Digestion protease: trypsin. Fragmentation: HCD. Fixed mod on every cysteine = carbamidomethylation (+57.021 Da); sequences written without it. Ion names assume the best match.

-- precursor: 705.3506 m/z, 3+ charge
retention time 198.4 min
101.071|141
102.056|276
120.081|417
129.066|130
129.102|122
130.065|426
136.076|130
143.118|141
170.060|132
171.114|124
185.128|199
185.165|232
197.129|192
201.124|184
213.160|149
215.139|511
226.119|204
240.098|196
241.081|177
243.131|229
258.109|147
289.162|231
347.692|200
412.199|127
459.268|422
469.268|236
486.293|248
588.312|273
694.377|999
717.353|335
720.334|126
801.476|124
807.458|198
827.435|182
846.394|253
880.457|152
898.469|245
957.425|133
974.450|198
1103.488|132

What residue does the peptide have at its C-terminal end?
Arginine, symbol R.

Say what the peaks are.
[(459.268, "y4"), (717.353, "y6"), (102.056, "imm(E)"), (588.312, "y5"), (846.394, "y7"), (898.469, "b9"), (289.162, "y2"), (974.450, "y8"), (827.435, "b8"), (880.457, "b9-H2O"), (101.071, "imm(Q)"), (957.425, "y8-NH3"), (1103.488, "y9"), (171.114, "a2")]

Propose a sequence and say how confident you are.
TPMGIVLDALEQQ[+0.9840]EEGINR
P(correct): 0.98

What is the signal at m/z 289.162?
Identity of m/z 289.162: y2 - the last 2 residues (NR), charge 1+.

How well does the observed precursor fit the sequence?
m/z (calc) = 705.3527; error = -2.9 ppm.